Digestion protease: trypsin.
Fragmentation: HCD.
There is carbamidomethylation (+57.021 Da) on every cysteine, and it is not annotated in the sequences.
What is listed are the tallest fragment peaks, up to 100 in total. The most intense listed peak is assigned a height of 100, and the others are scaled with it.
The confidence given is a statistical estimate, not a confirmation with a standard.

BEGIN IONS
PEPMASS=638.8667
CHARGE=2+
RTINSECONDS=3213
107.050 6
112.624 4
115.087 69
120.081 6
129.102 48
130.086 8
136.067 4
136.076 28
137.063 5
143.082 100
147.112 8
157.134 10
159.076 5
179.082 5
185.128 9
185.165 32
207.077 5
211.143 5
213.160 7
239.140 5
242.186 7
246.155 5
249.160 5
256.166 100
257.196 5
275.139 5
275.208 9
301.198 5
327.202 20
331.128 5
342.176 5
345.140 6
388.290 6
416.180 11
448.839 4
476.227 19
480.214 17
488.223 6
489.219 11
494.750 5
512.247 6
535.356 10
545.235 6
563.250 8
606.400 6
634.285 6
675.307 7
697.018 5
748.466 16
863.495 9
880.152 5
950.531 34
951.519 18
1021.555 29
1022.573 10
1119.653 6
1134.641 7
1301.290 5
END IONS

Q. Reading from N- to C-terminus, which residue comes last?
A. That is lysine (K).

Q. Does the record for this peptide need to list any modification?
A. Yes. Modification(s): carbamylation on the N-terminus.

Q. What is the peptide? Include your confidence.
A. (carb)-VLASDAAAFLKK
Confidence: 99%
Lower-ranked matches: none found

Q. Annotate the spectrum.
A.
| m/z | ion |
|---|---|
| 115.09 | a1+ |
| 120.08 | immonium F |
| 129.10 | y1-H2O+ |
| 130.09 | y1-NH3+ |
| 143.08 | b1+ |
| 147.11 | y1+ |
| 157.13 | int LA-CO |
| 159.08 | int AS |
| 185.13 | int LA |
| 242.19 | int LK |
| 256.17 | b2+ |
| 257.20 | y2-H2O+ |
| 275.21 | y2+ |
| 327.20 | b3+ |
| 345.14 | int ASDA |
| 388.29 | y3+ |
| 535.36 | y4+ |
| 606.40 | y5+ |
| 748.47 | y7+ |
| 863.50 | y8+ |
| 950.53 | y9+ |
| 1021.56 | y10+ |
| 1134.64 | y11+ |